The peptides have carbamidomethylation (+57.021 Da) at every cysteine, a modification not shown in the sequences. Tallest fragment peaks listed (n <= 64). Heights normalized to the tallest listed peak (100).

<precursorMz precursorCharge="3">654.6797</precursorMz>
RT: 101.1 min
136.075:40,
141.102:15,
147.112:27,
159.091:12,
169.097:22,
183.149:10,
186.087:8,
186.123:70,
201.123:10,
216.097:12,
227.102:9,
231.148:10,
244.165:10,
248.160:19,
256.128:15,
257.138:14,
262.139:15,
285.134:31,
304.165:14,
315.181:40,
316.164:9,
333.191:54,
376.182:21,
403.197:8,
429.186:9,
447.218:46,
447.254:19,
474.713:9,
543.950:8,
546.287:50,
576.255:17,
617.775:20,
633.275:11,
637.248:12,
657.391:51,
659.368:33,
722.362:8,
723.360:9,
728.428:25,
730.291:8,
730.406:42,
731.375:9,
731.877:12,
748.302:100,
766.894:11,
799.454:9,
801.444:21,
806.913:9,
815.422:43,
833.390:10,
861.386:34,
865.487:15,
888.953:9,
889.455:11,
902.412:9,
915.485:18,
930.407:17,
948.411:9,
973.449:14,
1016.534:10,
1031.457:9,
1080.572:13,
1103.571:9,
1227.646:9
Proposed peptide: GKFPASFFNTHAPIAQTK
Assignment confidence: 99%
Lower-ranked matches: none close
Theoretical neutral mass: 1961.0159 Da; Error: +0.7 ppm; Matched intensity: 40%; Observed mass: 1961.017 Da; Stretches of unproven order: G1-K2, S6-F7, N9-T10, P13-I14, A15-Q16
Assigned peaks:
- y(1), 147.112
- y(2), 248.160
- y(4), 447.254
- y(6), 657.391
- y(7), 728.428
- y(8), 865.487
- y(10), 1080.572
- y(11), 1227.646
- y(13)++, 731.375
- y(14)++, 766.894
- y(15)++, 815.422
- y(15)+++, 543.950
- y(16)++, 888.953
- b(2), 186.123
- b(3), 333.191
- y(15)-NH3++, 806.913
- b(2)-NH3, 169.097
- b(3)-H2O, 315.181
- b(3)-NH3, 316.164
- internal PAS, 256.128
- internal FPAS, 403.197
- y(13)++ isotope, 731.877
- y(16)++ isotope, 889.455
Further peaks fit a co-eluting peptide: HFSGFGDISTNAAIVANDK, 3+, precursor 655.32. Ions: y(2) 262.139, b(2) 285.134, y(3) 376.182, b(4) 429.186, y(4) 447.218, y(5) 546.287, b(5) 576.255, b(6) 633.275, y(6) 659.368, y(7) 730.406, b(7) 748.302, y(8) 801.444, b(8) 861.386, y(9) 915.485, y(10) 1016.534, y(11) 1103.571

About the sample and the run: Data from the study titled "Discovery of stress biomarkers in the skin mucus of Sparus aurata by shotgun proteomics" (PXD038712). The sample comes from Sparus aurata. Conditions of this sample: material: skin mucus; treatment: hypoxia. The proteins had been digested by trypsin. The instrument was Q Exactive.